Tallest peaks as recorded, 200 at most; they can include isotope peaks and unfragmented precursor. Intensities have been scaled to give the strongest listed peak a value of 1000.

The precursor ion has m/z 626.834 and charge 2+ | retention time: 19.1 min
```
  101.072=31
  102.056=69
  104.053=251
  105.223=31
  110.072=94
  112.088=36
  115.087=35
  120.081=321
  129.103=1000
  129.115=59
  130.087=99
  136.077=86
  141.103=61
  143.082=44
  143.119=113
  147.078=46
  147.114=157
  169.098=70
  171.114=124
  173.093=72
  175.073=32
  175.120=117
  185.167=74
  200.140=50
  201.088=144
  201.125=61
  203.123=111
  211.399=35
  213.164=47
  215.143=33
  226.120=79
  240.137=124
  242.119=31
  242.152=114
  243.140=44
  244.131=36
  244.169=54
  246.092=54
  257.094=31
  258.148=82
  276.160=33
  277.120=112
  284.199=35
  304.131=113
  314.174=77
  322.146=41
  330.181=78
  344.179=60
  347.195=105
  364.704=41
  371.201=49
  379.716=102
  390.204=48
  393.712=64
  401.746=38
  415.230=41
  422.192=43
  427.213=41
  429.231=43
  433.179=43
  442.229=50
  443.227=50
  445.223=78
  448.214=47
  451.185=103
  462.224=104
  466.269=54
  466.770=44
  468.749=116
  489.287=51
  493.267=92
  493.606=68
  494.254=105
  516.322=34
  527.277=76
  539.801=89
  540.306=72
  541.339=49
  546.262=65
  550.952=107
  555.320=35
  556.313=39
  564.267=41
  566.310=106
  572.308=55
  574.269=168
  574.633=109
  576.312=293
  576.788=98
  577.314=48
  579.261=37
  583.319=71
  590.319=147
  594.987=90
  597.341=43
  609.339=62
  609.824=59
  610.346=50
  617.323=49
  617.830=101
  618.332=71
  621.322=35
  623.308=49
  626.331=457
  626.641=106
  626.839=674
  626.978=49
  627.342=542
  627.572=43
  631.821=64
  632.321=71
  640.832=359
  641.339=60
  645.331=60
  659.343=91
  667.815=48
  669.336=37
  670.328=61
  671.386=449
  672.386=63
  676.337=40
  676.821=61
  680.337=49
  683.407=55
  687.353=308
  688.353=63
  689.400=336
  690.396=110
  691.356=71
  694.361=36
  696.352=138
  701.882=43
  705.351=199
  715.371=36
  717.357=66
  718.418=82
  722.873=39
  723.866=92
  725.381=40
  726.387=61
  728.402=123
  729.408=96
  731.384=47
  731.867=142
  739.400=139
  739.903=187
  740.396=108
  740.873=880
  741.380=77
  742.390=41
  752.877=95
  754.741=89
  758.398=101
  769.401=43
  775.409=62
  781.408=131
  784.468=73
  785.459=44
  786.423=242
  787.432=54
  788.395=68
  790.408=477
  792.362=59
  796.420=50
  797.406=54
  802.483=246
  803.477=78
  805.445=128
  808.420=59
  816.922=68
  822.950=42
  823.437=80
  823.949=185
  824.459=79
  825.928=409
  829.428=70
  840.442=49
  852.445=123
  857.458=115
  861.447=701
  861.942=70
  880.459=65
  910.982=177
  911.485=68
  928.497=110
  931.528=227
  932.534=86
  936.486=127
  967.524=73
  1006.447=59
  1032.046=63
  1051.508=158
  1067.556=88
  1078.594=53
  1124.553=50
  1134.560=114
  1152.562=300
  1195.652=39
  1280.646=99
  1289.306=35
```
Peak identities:
102.056  immonium E
112.088  immonium R-NH3
120.081  immonium F
129.103  y1-H2O
129.115  immonium R
130.087  y1-NH3
147.078  a2
147.114  y1
175.073  b2
304.131  b3-H2O
322.146  b3
401.746  y7(2+)
433.179  b4-H2O
451.185  b4
466.269  y8(2+)
466.770  y8(2+)+i
489.287  y4
539.801  y9(2+)
540.306  y9(2+)+i
546.262  b5-H2O
564.267  b5
576.312  y5
577.314  y5+i
583.319  y10(2+)
617.830  p-H2O(2+)
618.332  p-H2O(2+)+i
626.839  p(2+)
627.342  p(2+)+i
659.343  b6-H2O
671.386  y6-H2O
672.386  y6-H2O+i
689.400  y6
784.468  y7-H2O
785.459  y7-NH3
802.483  y7
931.528  y8
932.534  y8+i
1078.594  y9
Call: SSFELLSEGRK, 0.99
Molecular formula: C54H89N15O19
Cleavages seen: 8 of 10
Protein's organism: Acididesulfobacillus acetoxydans
Neutral mass: 1251.653 Da
Order not fixed by the main ion series: E8-R10

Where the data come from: This one is from Acididesulfobacillus acetoxydans. Sample details: strain: DSM 29876; material: cells; medium: anoxic basal medium with glycerol and yeast extract; time: mid-exponential phase; treatment: sulfate as electron acceptor (20 mM sulfate). Peptides were produced with trypsin as the protease. MS/MS on Orbitrap Exploris 480, fragmentation by HCD.